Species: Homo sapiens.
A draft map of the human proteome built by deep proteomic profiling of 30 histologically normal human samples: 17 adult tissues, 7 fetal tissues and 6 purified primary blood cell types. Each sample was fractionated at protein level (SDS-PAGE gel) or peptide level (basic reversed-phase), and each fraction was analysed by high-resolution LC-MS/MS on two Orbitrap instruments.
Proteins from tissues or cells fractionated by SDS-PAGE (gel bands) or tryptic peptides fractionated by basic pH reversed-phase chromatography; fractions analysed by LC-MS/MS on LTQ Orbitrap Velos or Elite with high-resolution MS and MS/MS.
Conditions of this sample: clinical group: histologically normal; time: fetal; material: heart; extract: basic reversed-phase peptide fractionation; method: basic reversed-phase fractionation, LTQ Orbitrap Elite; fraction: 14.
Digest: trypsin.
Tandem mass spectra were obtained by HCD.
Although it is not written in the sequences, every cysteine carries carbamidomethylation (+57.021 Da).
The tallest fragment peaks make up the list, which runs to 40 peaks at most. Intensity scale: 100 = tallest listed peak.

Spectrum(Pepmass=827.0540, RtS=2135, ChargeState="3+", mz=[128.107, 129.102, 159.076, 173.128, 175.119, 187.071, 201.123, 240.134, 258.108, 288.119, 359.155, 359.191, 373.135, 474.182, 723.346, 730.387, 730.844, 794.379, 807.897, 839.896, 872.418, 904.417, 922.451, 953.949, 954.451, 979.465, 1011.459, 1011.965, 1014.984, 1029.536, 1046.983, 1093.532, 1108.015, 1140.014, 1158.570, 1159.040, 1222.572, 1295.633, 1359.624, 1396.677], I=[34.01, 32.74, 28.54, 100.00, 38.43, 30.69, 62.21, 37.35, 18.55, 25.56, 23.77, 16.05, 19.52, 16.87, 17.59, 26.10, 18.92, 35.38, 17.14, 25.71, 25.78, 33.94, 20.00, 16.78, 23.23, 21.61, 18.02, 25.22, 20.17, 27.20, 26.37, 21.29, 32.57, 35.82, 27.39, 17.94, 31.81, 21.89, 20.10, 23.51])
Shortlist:
- VTGEADVEFATHEEAVAAM(ox)SKDR | 0.99
Mods: oxidation on M19; Calculated mass: 2478.1333 Da; Error: +2.8 ppm; Bonds covered: 13 of 22; From protein: Heterogeneous nuclear ribonucleoprotein F (HNRNPF, P52597); Residues the ladder does not order: V1-T2, G3-E4, F9-A10, E14-V16, A18-D22
Fragment matches:
internal TG: 159.076
a2+: 173.128
y1+: 175.119
internal GE: 187.071
b2+: 201.123
b3-H2O+: 240.134
internal GEA: 258.108
internal TGE: 288.119
internal TGEA: 359.155
internal GEAD: 373.135
y6+: 723.346
y7-CH4SO+: 730.387
y13++: 730.844
y7+: 794.379
y15-CH4SO++: 807.897
y15++: 839.896
y16-CH4SO++: 872.418
y16++: 904.417
y17++: 953.949
y17++ isotope: 954.451
y18-CH4SO++: 979.465
y18++: 1011.459
y18++ isotope: 1011.965
y19-CH4SO++: 1014.984
y10-CH4SO+: 1029.536
y19++: 1046.983
y10+: 1093.532
y21-CH4SO++: 1108.015
y21++: 1140.014
y11-CH4SO+: 1158.570
y11+: 1222.572
y12-CH4SO+: 1295.633
y12+: 1359.624
y13-CH4SO+: 1396.677